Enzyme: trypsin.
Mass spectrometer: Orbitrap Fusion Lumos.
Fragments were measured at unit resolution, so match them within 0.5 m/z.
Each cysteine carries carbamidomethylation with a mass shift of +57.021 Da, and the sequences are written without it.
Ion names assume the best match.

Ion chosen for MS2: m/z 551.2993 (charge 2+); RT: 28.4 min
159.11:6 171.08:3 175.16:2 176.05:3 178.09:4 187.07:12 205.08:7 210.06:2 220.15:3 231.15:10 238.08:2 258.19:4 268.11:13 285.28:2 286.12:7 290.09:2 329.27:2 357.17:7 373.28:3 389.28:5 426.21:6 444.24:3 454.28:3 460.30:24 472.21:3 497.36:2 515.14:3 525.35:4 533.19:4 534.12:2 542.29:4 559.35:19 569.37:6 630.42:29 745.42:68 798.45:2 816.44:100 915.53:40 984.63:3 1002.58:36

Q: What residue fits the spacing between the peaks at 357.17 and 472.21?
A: They sit 115.04 apart, and that matches aspartate (D) (residue mass 115.03).

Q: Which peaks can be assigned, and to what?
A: 175.16 y1; 290.09 y2; 389.28 y3; 460.30 y4; 559.35 y5; 630.42 y6; 745.42 y7; 373.28 y7^2+; 816.44 y8; 915.53 y9; 1002.58 y10; 187.07 b2; 286.12 b3; 357.17 b4; 472.21 b5; 798.45 y8-H2O; 984.63 y10-H2O; 268.11 b3-H2O; 454.28 b5-H2O; 525.35 b6-H2O; 159.11 a2; 258.19 a3; 329.27 a4; 444.24 a5

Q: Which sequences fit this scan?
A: VSVADAVAVDR
Confidence in the match: 99%